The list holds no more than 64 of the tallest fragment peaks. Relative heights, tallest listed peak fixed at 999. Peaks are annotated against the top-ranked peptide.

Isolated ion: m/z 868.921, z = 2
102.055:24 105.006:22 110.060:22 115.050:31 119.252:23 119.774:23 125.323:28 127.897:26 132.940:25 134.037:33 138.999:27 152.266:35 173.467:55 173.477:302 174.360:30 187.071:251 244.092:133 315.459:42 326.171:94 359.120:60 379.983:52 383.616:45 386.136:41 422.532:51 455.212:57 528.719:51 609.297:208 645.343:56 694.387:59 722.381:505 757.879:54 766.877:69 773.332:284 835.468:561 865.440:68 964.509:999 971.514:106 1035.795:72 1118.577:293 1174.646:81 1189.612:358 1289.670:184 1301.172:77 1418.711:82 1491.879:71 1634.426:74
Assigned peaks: [(102.055, "imm(E)"), (115.050, "int(GG)"), (187.071, "y2-H2O"), (244.092, "y3-H2O"), (326.171, "int(PLD)"), (359.120, "int(DEGG)"), (455.212, "int(EPLD)"), (609.297, "b6"), (645.343, "b12++"), (694.387, "a7"), (722.381, "b7"), (757.879, "b15-H2O++"), (766.877, "b15++"), (773.332, "y8"), (835.468, "b8"), (964.509, "b9"), (1174.646, "b11"), (1289.670, "b12"), (1418.711, "b13")]
Assignment: VGSDLHLIEPLDEGGEG
Certainty: very high, 99%
Runners-up: none in contention
Modifications: none | Chemical formula: C74H117N19O29 | Monoisotopic mass: 1735.8265 Da | Intensity explained: 65% | Cleavages seen: 8 of 16 | Source protein: Disintegrin and metalloproteinase domain-containing protein 8 (ADAM8, P78325) | Residues: 133-149 | Protein's organism: Homo sapiens | Observed mass: 1735.827 Da | Residues whose order the peaks leave open: V1-H6, P10-L11, E16-G17

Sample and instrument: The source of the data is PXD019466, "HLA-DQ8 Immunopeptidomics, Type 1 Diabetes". Organism of origin: Homo sapiens. Sample conditions: material: B lymphoblastoid cells (EBV-transformed), HLA-DQ8 immunopurified peptides; extract: anti-HLA-DQ immunoaffinity, acid elution. No protease was used to prepare these peptides. MS instrument: Orbitrap Fusion.